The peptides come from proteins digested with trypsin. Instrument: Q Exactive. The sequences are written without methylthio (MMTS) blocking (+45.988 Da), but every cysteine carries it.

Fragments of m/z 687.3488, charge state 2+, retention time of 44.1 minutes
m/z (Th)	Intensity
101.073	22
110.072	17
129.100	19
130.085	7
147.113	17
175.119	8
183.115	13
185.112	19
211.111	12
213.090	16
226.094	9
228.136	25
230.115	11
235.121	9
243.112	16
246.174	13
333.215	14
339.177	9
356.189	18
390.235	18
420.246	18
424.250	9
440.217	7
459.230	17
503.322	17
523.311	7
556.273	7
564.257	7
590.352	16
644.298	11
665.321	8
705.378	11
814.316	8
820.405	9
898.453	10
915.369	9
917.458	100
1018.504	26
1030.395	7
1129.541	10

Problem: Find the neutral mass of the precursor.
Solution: Applying (m/z − 1.00728) × 2 yields 1372.683 Da.

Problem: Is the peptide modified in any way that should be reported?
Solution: No, nothing to report.

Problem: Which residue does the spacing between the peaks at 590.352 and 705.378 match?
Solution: Delta = 115.026; match: aspartate (D) (residue mass 115.027).

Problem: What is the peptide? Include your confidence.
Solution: LNQTPDDGISSVK - very strong

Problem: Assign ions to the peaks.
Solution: y(9)+ at 917.458, y(10)+ at 1018.504, b(2)+ at 228.136, b(3)+ at 356.189, y(4)+ at 420.246, y(1)+ at 147.113, y(9)++ at 459.230, y(6)+ at 590.352, y(3)+ at 333.215, b(2)-NH3+ at 211.111, QT internal at 230.115, y(7)+ at 705.378, y(11)-NH3+ at 1129.541, y(8)+ at 820.405, y(1)-NH3+ at 130.085, b(4)-NH3+ at 440.217
Likely also present: MDPDTCASTGSSR, 2+, precursor 687.26. Ions: y(1)+ at 175.119, y(7)+ at 665.321, y(8)+ at 814.316, y(9)+ at 915.369, y(10)+ at 1030.395